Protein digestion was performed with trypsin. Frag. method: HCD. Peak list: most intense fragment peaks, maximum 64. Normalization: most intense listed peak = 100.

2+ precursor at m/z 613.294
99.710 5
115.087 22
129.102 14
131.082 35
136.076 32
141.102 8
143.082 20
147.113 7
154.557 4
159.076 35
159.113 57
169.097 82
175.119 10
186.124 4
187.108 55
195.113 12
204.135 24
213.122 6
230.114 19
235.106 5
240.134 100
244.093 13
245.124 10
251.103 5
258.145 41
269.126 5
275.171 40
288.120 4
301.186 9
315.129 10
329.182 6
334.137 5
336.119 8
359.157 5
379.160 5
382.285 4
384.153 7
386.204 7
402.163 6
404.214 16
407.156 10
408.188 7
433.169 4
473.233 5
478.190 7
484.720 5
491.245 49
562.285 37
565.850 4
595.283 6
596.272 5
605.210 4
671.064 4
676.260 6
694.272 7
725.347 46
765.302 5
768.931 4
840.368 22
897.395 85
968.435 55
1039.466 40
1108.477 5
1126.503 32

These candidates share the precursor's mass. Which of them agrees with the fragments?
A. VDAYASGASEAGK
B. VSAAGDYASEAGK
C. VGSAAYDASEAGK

Candidate B: VSAAGDYASEAGK. Totals of matched b and y ions: 7 for A, 17 for B and 9 for C.

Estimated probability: 0.90
Fragment ions:
240.134	b3-H2O
897.395	y9
169.097	b2-H2O
159.113	a2
187.108	b2
968.435	y10
491.245	y5
725.347	y7
258.145	b3
1039.466	y11
275.171	y3
562.285	y6
159.076	SA internal
131.082	SA-CO internal
136.076	immonium Y
1126.503	y12
204.135	y2
115.087	AA-CO internal
840.368	y8
143.082	AA internal
230.114	SAA internal
404.214	y4
129.102	y1-H2O
244.093	AGD internal
407.156	AGDY internal
315.129	AAGD internal
301.186	a4
336.119	GDY internal
147.113	y1
386.204	b5
329.182	b4
359.157	ASEA internal
473.233	y5-H2O
235.106	YA internal
484.720	y10^2+
186.124	y2-H2O
288.120	ASE internal